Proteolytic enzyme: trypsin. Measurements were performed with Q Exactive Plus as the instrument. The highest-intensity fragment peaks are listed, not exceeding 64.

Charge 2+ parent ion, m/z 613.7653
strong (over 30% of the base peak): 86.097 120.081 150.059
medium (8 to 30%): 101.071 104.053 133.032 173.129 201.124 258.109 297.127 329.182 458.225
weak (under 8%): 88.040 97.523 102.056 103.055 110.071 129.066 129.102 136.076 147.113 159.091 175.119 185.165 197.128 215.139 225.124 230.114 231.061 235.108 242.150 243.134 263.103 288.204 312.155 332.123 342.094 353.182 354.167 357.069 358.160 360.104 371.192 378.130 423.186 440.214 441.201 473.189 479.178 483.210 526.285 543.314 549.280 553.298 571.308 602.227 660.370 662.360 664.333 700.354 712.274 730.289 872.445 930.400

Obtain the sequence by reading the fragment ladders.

The precursor has m/z 613.7653 and charge 2+, which gives a neutral mass of 1225.516 Da.

For the b series, read from the N-terminus and start from a proton (1.007):
b2 201.124: +200.117 = a gap that could be L/I + S, or T + V
b3 329.182: +128.058 = Q
b4 458.225: +129.043 = E
b5 571.308: +113.083 = L/I
b6 700.354: +129.046 = E
b8 930.400: +230.046 = possibly D + D
Mass difference, last b ion to MH+ minus H2O: 278.11 = a gap that could be F + M

Putting the steps together: {200.117}QELE{230.046}{278.11}. This is not a full sequence. Mass does not tell L from I, so L stands for either.

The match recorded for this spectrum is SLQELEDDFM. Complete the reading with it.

Gap 200.117 -> SL (200.116)
Gap 230.046 -> DD (230.054)
Gap 278.11 -> FM (278.109)
Total: 1225.517 Da calculated, 1225.516 Da from the precursor.

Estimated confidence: 0.99
Ion assignments:
150.059 → y1
297.127 → y2
201.124 → b2
329.182 → b3
458.225 → b4
571.308 → b5
700.354 → b6
930.400 → b8
312.155 → b3-NH3
440.214 → b4-H2O
441.201 → b4-NH3
553.298 → b5-H2O
173.129 → a2
543.314 → a5
215.139 → EL-CO internal
225.124 → EL-H2O internal
230.114 → QE-CO internal
231.061 → DD internal
235.108 → DF-CO internal
242.150 → LQ internal
243.134 → EL internal
258.109 → QE internal
263.103 → DF internal
342.094 → EDD-H2O internal
353.182 → LQE-H2O internal
358.160 → LED internal
360.104 → EDD internal
371.192 → LQE internal
378.130 → DDF internal
473.189 → LEDD internal
86.097 → immonium L/I
88.040 → immonium D
101.071 → immonium Q
102.056 → immonium E
104.053 → immonium M
120.081 → immonium F